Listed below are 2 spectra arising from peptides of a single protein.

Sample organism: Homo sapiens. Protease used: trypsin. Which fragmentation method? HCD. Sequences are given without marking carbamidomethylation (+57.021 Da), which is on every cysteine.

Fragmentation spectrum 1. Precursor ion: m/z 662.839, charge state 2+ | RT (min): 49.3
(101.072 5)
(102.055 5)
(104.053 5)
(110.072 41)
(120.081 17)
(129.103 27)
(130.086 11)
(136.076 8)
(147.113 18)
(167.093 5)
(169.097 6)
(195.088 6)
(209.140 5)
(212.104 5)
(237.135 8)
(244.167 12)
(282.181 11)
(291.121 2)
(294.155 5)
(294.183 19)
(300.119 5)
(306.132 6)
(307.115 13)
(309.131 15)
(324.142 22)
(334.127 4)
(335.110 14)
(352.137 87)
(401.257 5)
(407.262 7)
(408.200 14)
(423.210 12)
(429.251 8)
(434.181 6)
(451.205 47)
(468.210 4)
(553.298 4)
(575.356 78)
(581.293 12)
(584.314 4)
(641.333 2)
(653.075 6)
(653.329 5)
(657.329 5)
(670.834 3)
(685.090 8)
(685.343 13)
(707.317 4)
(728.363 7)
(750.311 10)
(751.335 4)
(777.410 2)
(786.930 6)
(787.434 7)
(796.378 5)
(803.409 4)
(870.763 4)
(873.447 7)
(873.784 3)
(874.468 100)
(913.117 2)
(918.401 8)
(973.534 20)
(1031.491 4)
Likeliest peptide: [Carbamyl]-NGHVPSDPALFK, probability 0.99
What each peak is:
110.07  imm(H)
120.08  imm(F)
129.10  y1-H2O
130.09  y1-NH3
147.11  y1
167.09  int. GH-CO
169.10  int. PA
195.09  int. GH
209.14  int. HV-CO
237.14  int. HV
282.18  int. PAL
294.16  int. GHV
294.18  y2
300.12  int. PSD
324.14  a3
334.13  b3-H2O
335.11  b3-NH3
352.14  b3
407.26  y3
423.21  a4
429.25  int. PALF
434.18  b4-NH3
451.21  b4
468.21  int. PSDPA
575.36  y5
581.29  int. PSDPAL
584.31  y11++
750.31  b7
777.41  y7
874.47  y8
918.40  b9
973.53  y9
1031.49  b10

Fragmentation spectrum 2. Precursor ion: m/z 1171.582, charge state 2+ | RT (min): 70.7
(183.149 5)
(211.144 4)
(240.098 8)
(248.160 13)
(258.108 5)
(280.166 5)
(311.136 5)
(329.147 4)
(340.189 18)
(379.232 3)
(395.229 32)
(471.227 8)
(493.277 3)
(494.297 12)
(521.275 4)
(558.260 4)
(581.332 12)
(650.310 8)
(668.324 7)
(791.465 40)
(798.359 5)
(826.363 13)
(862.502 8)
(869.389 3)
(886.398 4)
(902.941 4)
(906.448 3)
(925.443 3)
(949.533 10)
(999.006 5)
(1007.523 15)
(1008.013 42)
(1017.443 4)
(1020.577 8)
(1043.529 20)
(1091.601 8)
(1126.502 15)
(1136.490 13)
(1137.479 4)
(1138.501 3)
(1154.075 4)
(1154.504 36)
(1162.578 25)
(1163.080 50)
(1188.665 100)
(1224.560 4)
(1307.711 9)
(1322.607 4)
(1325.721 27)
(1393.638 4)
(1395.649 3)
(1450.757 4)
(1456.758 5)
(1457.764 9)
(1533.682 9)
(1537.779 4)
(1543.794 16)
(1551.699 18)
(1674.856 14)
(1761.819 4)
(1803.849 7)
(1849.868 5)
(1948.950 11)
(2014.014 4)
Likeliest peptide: EQAPLEMSMHPAASAPLSVFTK, probability 0.99
What each peak is:
183.15  int. PL-CO
211.14  int. PL
240.10  b2-H2O
248.16  y2
258.11  b2
311.14  b3-H2O
329.15  b3
340.19  int. PLE
395.23  y3
471.23  int. PLEM
494.30  y4
521.28  b5-H2O
558.26  int. PLEMS
581.33  y5
650.31  b6-H2O
668.32  b6
791.47  y7
862.50  y8
886.40  b8
949.53  y9
999.01  y19-NH3++
1007.52  y19++
1017.44  b9
1020.58  y10
1091.60  y11
1126.50  a10
1136.49  b10-H2O
1137.48  b10-NH3
1154.50  b10
1162.58  prec-H2O++
1163.08  prec-NH3++
1188.67  y12
1307.71  y13-H2O
1322.61  b12
1325.72  y13
1393.64  b13
1456.76  y14
1533.68  b15-H2O
1543.79  y15
1551.70  b15
1674.86  y16
1761.82  b17
1803.85  y17
2014.01  y19

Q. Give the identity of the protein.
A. Transcription initiation factor TFIID subunit 2 (TAF2, Q6P1X5).

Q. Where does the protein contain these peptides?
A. NGHVPSDPALFK (864-875), EQAPLEMSMHPAASAPLSVFTK (1115-1136).

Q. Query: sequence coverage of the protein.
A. Out of 1199 residues, 34; that is 3%.